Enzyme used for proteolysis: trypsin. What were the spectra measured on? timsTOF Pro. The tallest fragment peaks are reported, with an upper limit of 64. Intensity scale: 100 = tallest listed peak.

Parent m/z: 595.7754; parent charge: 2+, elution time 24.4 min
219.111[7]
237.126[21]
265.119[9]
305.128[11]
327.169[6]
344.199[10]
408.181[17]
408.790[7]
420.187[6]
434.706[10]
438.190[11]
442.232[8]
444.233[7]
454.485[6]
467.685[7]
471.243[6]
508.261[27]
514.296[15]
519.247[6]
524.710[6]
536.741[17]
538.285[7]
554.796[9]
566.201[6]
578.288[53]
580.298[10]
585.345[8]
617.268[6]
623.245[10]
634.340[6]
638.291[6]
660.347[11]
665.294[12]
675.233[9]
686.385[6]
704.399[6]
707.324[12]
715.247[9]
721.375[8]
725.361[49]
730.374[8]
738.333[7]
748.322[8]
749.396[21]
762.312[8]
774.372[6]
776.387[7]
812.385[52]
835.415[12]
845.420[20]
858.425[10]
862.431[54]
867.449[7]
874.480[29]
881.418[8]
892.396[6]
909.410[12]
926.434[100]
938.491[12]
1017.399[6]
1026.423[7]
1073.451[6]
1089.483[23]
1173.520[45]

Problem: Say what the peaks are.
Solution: y3 408.181; y5 578.288; y6 725.361; y7 812.385; y8 926.434; y9 1089.483; b2 265.119; y5-CH4SO 514.296; y8-CH4SO 862.431; y8-NH3 909.410; y9-NH3(2+) 536.741; b9-H2O 1026.423; a2 237.126

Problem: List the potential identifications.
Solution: TYNSFAVNM[+15.9949]K
Posterior probability: 99%
Competing matches: none close

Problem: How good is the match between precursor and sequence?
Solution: Compared with the calculated m/z (595.7792), the error amounts to -6.3 ppm.

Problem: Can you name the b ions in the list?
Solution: b2.

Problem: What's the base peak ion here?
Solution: The peak at m/z 926.434 is the ion y8, which here means the last 8 residues (NSFAVNMK), charge 1+.

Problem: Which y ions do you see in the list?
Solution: y3, y5, y6, y7, y8 and y9.